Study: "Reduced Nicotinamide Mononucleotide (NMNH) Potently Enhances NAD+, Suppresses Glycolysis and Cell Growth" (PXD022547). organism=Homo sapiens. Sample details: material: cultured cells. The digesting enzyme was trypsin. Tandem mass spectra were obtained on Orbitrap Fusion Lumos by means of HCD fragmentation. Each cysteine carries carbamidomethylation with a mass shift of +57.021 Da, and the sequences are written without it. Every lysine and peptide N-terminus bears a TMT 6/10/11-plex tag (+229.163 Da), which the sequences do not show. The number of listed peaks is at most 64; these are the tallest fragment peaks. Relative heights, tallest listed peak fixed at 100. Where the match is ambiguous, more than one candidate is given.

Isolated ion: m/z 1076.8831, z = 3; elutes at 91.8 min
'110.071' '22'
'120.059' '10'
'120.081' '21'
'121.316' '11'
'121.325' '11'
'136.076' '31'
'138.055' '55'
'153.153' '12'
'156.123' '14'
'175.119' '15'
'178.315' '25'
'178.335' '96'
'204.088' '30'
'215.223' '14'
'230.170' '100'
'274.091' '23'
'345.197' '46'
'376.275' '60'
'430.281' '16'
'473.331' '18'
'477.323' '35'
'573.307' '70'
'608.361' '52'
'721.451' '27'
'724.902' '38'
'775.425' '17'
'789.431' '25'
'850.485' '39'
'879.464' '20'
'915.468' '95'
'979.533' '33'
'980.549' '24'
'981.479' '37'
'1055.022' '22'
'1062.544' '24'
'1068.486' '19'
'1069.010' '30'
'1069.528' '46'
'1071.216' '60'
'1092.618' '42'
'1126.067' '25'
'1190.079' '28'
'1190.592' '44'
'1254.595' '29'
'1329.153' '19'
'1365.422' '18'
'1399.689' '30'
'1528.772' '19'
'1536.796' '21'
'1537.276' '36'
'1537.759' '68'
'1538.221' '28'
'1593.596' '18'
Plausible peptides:
  DIDFLKEEEHDCFLEEIMTK 99%
Elemental formula: C135[13C]12H229N28[15N]3O45S2 | Calculated monoisotopic mass: 3227.6339 Da | Error: -2.0 ppm | Protein: Inosine-5'-monophosphate dehydrogenase 2 (IMPDH2, P12268) | Species: Homo sapiens | Neutral mass: 3227.627 Da | Order not shown by the fragments: I2-D3, F4-E8, H10-D11, C12-F13
Fragment ions: y1+ +K = 376.28, y2+ +T = 477.32, y3+ +M = 608.36, y4+ +I = 721.45, y5+ +E = 850.49, y6+ +E = 979.53, y7+ +L = 1092.62, b1+ +D = 345.20, b3+ +ID = 573.31, b8++ = 724.90, b9++ +E = 789.43, b11++ +HD = 915.47, b13++ +CF = 1069.01, b15++ +LE = 1190.08, b16++ +E = 1254.60, a2+ = 430.28, precursor-NH3+++ = 1071.22, immonium H = 110.07, immonium F = 120.08, tag ion = 230.17, b15++ isotope = 1190.59